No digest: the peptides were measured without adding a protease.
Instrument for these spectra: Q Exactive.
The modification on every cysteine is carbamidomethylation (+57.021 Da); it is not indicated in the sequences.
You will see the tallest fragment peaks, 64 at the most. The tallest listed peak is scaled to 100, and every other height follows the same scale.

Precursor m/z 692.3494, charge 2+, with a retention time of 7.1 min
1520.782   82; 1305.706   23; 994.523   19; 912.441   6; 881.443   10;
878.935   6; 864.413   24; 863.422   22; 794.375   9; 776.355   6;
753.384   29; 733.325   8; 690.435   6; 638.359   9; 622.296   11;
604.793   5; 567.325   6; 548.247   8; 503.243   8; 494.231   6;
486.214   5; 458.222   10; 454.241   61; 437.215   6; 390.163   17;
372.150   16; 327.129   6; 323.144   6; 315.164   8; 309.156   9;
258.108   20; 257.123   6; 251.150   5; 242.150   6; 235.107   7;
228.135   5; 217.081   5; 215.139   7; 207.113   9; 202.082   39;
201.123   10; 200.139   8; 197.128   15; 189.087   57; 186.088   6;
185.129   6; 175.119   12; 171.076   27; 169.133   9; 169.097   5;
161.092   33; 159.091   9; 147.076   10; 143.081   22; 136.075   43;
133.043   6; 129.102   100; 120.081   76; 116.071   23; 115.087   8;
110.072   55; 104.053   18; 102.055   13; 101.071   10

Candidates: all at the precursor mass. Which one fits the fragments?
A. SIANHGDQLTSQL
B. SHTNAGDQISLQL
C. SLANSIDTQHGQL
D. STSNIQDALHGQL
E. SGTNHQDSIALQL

D, sequence STSNIQDALHGQL.

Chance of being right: 99%
Assigned peaks: 454.241 y4 | 567.325 y5 +L | 638.359 y6 +A | 753.384 y7 +D | 881.443 y8 +Q | 994.523 y9 +I | 189.087 b2 +ST | 390.163 b4 +SN | 503.243 b5 +I | 242.150 y2-H2O | 437.215 y4-NH3 | 863.422 y8-H2O | 864.413 y8-NH3 | 171.076 b2-H2O | 258.108 b3-H2O | 372.150 b4-H2O | 486.214 b5-NH3 | 912.441 b9-H2O | 161.092 a2 | 315.164 int SNI | 323.144 int HGQ | 101.071 immonium Q | 110.072 immonium H